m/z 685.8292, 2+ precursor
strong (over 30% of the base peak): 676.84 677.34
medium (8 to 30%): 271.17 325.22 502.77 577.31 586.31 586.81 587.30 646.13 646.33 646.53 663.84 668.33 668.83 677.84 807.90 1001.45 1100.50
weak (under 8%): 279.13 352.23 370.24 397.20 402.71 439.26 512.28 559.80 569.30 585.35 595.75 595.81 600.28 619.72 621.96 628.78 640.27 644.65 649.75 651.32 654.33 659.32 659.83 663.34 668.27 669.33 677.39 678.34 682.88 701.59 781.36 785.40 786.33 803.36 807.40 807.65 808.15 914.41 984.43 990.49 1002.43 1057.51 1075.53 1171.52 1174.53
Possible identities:
#1 QAAVSKQSSSTNY - 99%
Mods: none
Calculated mass: 1369.6474 Da
Intensity explained: 36%
Backbone bonds with an ion: 6 of 12
Source protein: LIM domain and actin-binding protein 1 (LIMA1, Q9UHB6)
Neutral mass: 1369.644 Da
Matched peaks: {"271.17": "b3", "279.13": "y2-NH3", "352.23": "b4-H2O", "370.24": "b4", "397.20": "y3", "439.26": "b5-H2O", "577.31": "y11-H2O++", "585.35": "b6", "586.31": "y11++ or b12-H2O++", "640.27": "y6-H2O", "676.84": "parent-H2O++", "914.41": "y8", "984.43": "y9-NH3", "1001.45": "y9", "1002.43": "y9 iso1", "1057.51": "b11-H2O", "1075.53": "b11", "1100.50": "y10"}

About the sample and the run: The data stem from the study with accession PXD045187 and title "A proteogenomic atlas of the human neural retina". The sample comes from Homo sapiens. Experimental condition: material: neural retina; clinical group: healthy (no visual impairment). The proteins were cleaved with chymotrypsin. What were the spectra measured on? timsTOF Pro 2. MS2 resolution: low (0.5 m/z tolerance).